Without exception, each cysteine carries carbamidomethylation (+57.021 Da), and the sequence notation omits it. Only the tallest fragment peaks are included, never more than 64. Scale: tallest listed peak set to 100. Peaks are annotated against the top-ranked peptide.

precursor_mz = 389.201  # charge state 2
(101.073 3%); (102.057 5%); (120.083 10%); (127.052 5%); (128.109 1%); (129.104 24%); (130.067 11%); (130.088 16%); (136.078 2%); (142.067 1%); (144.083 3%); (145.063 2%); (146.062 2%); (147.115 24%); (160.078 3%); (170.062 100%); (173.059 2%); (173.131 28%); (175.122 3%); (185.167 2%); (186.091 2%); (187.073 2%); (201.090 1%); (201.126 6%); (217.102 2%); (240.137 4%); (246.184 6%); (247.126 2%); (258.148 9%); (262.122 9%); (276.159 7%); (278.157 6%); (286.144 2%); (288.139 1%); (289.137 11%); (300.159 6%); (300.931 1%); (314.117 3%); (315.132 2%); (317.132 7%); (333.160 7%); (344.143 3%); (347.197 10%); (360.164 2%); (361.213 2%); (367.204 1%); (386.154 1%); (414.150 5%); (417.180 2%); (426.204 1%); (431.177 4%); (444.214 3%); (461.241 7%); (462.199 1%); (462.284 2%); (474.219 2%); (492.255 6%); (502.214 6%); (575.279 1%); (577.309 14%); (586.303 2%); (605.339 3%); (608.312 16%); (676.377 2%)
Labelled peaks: 147.12 y1+ +K, 246.18 y2+ +V, 361.21 y3+ +D, 492.26 y4+ +M, 605.34 y5+ +I, 173.06 b2+ +GD, 286.14 b3+ +I, 129.10 y1-H2O+, 130.09 y1-NH3+, 145.06 a2+, 258.15 a3+
Matches:
* GDIMDVK, 0.99
Formula: C32H56N8O12S
Share of listed intensity explained: 22%
Bonds covered: 5 of 6
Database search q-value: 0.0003
Source protein: Uncharacterized protein (RAK27_10650, A0AAW9K620)
Residues: 42-48
Species: Carnobacterium maltaromaticum
Measured neutral mass: 776.387 Da

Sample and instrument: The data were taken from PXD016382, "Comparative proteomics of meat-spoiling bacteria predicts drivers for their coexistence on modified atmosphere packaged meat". Sample conditions: material: bacterial cells; medium: meat simulation medium; time: exponential growth phase. Proteolysis: trypsin. Run on Q Exactive HF-X, fragmented with HCD.